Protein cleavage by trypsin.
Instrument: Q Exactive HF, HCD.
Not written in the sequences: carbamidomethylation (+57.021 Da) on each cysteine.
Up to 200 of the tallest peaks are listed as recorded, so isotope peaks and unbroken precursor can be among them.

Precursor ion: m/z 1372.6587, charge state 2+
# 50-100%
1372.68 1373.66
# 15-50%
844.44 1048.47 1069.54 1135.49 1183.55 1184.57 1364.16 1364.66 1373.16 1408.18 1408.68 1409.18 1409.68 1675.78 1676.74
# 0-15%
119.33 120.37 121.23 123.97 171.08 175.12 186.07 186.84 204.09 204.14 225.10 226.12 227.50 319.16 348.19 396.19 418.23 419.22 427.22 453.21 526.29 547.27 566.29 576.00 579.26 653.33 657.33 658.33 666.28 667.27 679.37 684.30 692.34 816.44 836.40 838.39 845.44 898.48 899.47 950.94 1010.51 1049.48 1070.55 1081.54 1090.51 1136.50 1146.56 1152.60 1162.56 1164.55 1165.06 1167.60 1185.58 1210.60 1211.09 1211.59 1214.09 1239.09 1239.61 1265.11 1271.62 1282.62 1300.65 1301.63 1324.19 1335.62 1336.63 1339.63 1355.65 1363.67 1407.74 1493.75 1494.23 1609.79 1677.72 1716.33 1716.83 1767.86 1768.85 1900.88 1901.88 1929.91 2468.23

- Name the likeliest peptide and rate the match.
  SHIDIIHGHAAFTCDPQPTVEVN(+0.98)GK - fairly confident, 90%

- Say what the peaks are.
  y_2+ (204.14); y_3+ (319.16); y_4+ (418.23); y_5+ (547.27); y_8+ (844.44); y_10+ (1069.54); y_21++ (1146.56); b_2+ (225.10); b_4+ (453.21); b_5+ (566.29); b_6+ (679.37); b_7+ (816.44); b_9+ (1010.51); b_10+ (1081.54); b_11+ (1152.60); b_15+ (1675.78); b_15++ (838.39); b_17+ (1900.88); b_17++ (950.94); b_20-H2O++ (1090.51); prec-H2O++ (1363.67); prec-NH3++ (1364.16); internal PTVE (427.22); internal PTVEV (526.29); y_10+ isotope (1070.55); prec-NH3++ isotope (1364.66); b_17+ isotope (1901.88)

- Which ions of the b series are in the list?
  b2, b4, b5, b6, b7, b9, b10, b11, b15 and b17.

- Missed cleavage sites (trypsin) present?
  There are none.